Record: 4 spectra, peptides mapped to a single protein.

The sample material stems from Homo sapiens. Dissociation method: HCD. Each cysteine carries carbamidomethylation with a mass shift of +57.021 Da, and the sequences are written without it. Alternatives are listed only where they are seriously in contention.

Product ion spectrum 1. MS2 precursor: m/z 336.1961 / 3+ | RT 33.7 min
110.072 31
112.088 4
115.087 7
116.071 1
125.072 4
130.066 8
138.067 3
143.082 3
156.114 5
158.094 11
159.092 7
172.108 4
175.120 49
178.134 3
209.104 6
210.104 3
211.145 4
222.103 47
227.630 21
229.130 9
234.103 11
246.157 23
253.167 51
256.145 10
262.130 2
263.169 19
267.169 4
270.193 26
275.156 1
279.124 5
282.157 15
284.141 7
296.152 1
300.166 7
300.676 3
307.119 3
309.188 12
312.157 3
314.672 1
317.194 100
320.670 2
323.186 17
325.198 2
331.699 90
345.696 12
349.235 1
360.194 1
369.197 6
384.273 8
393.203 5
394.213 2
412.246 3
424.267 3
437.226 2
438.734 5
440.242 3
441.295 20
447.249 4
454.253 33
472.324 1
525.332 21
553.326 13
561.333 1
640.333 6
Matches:
- LRPWHAAR (secure)
Fragment ions:
110.072 31 imm H
112.088 4 imm R-17
115.087 7 internal AA-28
116.071 1 n/a
125.072 4 n/a
130.066 8 n/a
138.067 3 n/a
143.082 3 internal AA
156.114 5 n/a
158.094 11 y(1)-17
159.092 7 imm W
172.108 4 n/a
175.120 49 y(1)
178.134 3 n/a
209.104 6 internal HA
210.104 3 n/a
211.145 4 n/a
222.103 47 n/a
227.630 21 y(4)^2
229.130 9 y(2)-17
234.103 11 n/a
246.157 23 y(2)
253.167 51 b(2)-17
256.145 10 internal PW-28
262.130 2 n/a
263.169 19 n/a
267.169 4 n/a
270.193 26 b(2)
275.156 1 n/a
279.124 5 n/a
282.157 15 n/a
284.141 7 internal PW
296.152 1 n/a
300.166 7 y(3)-17
300.676 3 n/a
307.119 3 n/a
309.188 12 n/a
312.157 3 y(5)-17^2
314.672 1 n/a
317.194 100 y(3)
320.670 2 y(5)^2
323.186 17 n/a
325.198 2 n/a
331.699 90 n/a
345.696 12 b(5)^2
349.235 1 b(3)-18
360.194 1 n/a
369.197 6 y(6)^2
384.273 8 n/a
393.203 5 n/a
394.213 2 n/a
412.246 3 n/a
424.267 3 n/a
437.226 2 y(4)-17
438.734 5 y(7)-17^2
440.242 3 internal RPW
441.295 20 n/a
447.249 4 y(7)^2
454.253 33 y(4)
472.324 1 n/a
525.332 21 a(4)
553.326 13 b(4)
561.333 1 n/a
640.333 6 y(5)

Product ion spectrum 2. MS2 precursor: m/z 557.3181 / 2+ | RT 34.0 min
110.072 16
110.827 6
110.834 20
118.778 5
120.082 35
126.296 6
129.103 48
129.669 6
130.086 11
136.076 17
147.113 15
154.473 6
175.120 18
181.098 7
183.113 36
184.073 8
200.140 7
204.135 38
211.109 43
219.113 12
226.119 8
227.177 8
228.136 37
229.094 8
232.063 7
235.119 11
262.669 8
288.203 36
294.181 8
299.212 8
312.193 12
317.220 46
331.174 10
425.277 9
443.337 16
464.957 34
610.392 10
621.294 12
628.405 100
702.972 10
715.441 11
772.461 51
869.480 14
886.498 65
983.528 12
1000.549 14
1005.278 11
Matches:
- INNGSPTILGK (secure)
Fragment ions:
110.072 16 n/a
110.827 6 n/a
110.834 20 n/a
118.778 5 n/a
120.082 35 n/a
126.296 6 n/a
129.103 48 y(1)-18
129.669 6 n/a
130.086 11 y(1)-17
136.076 17 n/a
147.113 15 y(1)
154.473 6 n/a
175.120 18 n/a
181.098 7 n/a
183.113 36 n/a
184.073 8 n/a
200.140 7 a(2)
204.135 38 y(2)
211.109 43 b(2)-17
219.113 12 n/a
226.119 8 n/a
227.177 8 internal IL
228.136 37 b(2)
229.094 8 internal NN
232.063 7 n/a
235.119 11 n/a
262.669 8 n/a
288.203 36 n/a
294.181 8 internal PTI-18
299.212 8 y(3)-18
312.193 12 internal PTI
317.220 46 y(3)
331.174 10 n/a
425.277 9 internal PTIL
443.337 16 n/a
464.957 34 n/a
610.392 10 y(6)-18
621.294 12 n/a
628.405 100 y(6)
702.972 10 n/a
715.441 11 y(7)
772.461 51 y(8)
869.480 14 y(9)-17
886.498 65 y(9)
983.528 12 y(10)-17
1000.549 14 y(10)
1005.278 11 n/a

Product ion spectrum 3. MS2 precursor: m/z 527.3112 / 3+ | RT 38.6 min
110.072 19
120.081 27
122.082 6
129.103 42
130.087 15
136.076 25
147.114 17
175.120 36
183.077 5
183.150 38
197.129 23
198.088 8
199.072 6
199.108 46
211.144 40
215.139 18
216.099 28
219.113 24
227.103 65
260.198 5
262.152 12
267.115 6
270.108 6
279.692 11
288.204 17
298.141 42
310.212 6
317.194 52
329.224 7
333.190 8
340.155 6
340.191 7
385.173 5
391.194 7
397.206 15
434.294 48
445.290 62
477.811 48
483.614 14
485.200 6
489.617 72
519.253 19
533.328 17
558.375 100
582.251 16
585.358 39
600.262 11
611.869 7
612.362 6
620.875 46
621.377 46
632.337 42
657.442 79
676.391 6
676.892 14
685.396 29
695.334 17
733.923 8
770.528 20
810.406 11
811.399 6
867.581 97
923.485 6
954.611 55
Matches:
- LPEASQSPLVLKQAV (secure)
Fragment ions:
110.072 19 n/a
120.081 27 n/a
122.082 6 n/a
129.103 42 n/a
130.087 15 n/a
136.076 25 n/a
147.114 17 n/a
175.120 36 n/a
183.077 5 n/a
183.150 38 a(2)
197.129 23 n/a
198.088 8 n/a
199.072 6 n/a
199.108 46 n/a
211.144 40 b(2)
215.139 18 n/a
216.099 28 n/a
219.113 24 n/a
227.103 65 n/a
260.198 5 n/a
262.152 12 n/a
267.115 6 n/a
270.108 6 n/a
279.692 11 y(5)^2
288.204 17 n/a
298.141 42 internal PEA
310.212 6 n/a
317.194 52 n/a
329.224 7 y(6)^2
333.190 8 n/a
340.155 6 n/a
340.191 7 b(3)
385.173 5 n/a
391.194 7 n/a
397.206 15 n/a
434.294 48 y(8)^2
445.290 62 y(4)
477.811 48 y(9)^2
483.614 14 n/a
485.200 6 n/a
489.617 72 y(14)^3
519.253 19 n/a
533.328 17 y(10)-17^2
558.375 100 y(5)
582.251 16 n/a
585.358 39 y(11)^2
600.262 11 n/a
611.869 7 y(12)-18^2
612.362 6 y(12)-17^2
620.875 46 y(12)^2
621.377 46 y(12)^2+i
632.337 42 n/a
657.442 79 y(6)
676.391 6 y(13)-18^2
676.892 14 y(13)-17^2
685.396 29 y(13)^2
695.334 17 b(7)-18
733.923 8 y(14)^2
770.528 20 y(7)
810.406 11 b(8)
811.399 6 n/a
867.581 97 y(8)
923.485 6 b(9)
954.611 55 y(9)

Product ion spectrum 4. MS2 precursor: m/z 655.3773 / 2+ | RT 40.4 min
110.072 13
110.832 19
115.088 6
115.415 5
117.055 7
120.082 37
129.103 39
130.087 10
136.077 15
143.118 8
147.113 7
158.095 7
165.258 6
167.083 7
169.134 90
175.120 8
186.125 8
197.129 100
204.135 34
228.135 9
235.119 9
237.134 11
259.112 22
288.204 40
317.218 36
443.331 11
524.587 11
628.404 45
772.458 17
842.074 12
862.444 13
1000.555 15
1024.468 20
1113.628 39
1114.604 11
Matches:
- PVINNGSPTILGK (secure)
Fragment ions:
110.072 13 n/a
110.832 19 n/a
115.088 6 n/a
115.415 5 n/a
117.055 7 n/a
120.082 37 n/a
129.103 39 y(1)-18
130.087 10 y(1)-17
136.077 15 n/a
143.118 8 n/a
147.113 7 y(1)
158.095 7 n/a
165.258 6 n/a
167.083 7 n/a
169.134 90 a(2)
175.120 8 n/a
186.125 8 y(2)-18
197.129 100 b(2)
204.135 34 y(2)
228.135 9 internal IN
235.119 9 n/a
237.134 11 n/a
259.112 22 n/a
288.204 40 n/a
317.218 36 y(3)
443.331 11 n/a
524.587 11 n/a
628.404 45 y(6)
772.458 17 y(8)
842.074 12 n/a
862.444 13 b(9)-18
1000.555 15 n/a
1024.468 20 n/a
1113.628 39 y(11)
1114.604 11 n/a

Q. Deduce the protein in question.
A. Metastasis-associated protein MTA1 (MTA1, Q13330).

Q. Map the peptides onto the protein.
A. LRPWHAAR (490-497), LPEASQSPLVLKQAV (516-530), PVINNGSPTILGK (570-582), INNGSPTILGK (572-582).

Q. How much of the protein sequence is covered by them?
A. In residues: 36 of 715, or 5%.